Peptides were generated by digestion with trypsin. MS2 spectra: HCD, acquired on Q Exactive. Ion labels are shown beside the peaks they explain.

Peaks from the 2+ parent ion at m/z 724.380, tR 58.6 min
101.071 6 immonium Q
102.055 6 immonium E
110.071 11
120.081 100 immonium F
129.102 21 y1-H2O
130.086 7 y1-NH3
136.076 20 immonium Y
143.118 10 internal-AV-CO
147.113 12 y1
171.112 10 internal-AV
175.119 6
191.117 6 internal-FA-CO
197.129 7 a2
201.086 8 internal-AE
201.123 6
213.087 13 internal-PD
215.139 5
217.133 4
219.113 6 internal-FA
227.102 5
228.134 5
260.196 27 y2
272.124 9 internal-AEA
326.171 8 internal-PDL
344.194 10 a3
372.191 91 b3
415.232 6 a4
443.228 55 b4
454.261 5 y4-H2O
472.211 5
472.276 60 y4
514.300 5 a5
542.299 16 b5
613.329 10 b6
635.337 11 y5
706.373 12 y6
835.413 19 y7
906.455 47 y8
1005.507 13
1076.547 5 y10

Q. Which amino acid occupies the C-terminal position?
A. The residue is lysine (K).

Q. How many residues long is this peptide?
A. Number of residues: 13.

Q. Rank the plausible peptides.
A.
* [Gln->pyro-Glu]-QLFAVAEAYPDLK [0.99]

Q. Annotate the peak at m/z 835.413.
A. The peak at m/z 835.413 is the ion y7, which here means the last 7 residues (EAYPDLK), charge 1+.

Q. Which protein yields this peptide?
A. LemA family protein (HMP0721_0294, E6ME61, Pseudoramibacter alactolyticus), residues 102 to 114.

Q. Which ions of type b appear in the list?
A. b3, b4, b5 and b6.

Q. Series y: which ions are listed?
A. y1, y2, y4, y5, y6, y7, y8 and y10.